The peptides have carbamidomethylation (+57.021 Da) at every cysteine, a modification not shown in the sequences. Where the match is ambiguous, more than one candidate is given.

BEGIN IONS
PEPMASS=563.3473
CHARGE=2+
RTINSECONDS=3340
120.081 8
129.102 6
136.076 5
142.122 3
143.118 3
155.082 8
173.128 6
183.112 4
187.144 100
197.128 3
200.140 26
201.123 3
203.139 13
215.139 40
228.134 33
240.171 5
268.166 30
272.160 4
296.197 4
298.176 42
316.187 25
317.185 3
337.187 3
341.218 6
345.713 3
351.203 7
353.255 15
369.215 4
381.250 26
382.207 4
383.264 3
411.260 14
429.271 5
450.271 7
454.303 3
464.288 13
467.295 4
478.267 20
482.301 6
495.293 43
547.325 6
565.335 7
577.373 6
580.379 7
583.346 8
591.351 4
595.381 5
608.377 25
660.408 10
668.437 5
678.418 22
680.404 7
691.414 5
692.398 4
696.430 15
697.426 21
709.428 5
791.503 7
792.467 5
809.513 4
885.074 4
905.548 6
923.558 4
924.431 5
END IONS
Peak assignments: 155.082 = internal PG, 187.144 = a2, 197.128 = b2-H2O, 200.140 = internal IN-CO, 203.139 = y2, 215.139 = b2, 228.134 = internal IN, 268.166 = internal LPG, 298.176 = b3-H2O, 316.187 = b3, 317.185 = y3, 341.218 = internal LIN, 369.215 = internal TLPG, 381.250 = internal LPGL, 411.260 = b4-H2O, 429.271 = b4, 454.303 = internal LINI, 495.293 = internal PGLIN, 565.335 = b6-H2O, 583.346 = b6, 608.377 = internal PGLINI, 668.437 = a7, 678.418 = b7-H2O, 680.404 = y7-NH3, 696.430 = b7, 697.426 = y7, 791.503 = b8-H2O, 809.513 = b8, 905.548 = b9-H2O, 923.558 = b9
Best candidate: TITLPGLINIA 99%
Formula: C52H92N12O15
Mass error: -0.4 ppm
Matched intensity: 73%
Organism: Saccharomyces cerevisiae
Precursor neutral mass: 1124.680 Da
Residues the ladder does not order: T1-I2, P5-G6, I10-A11

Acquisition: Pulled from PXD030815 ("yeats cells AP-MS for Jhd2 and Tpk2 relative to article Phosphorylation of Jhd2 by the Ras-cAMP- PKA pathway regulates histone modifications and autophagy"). organism=Saccharomyces cerevisiae. Conditions of this sample: material: affinity-purified protein complexes from cell lysate; medium: YPD rich medium; time: grown to OD600 1.0; extract: anti-FLAG or IgG bead affinity purification, on-bead trypsin digest. Enzyme used for proteolysis: trypsin. MS/MS on Q Exactive HF, fragmentation by HCD.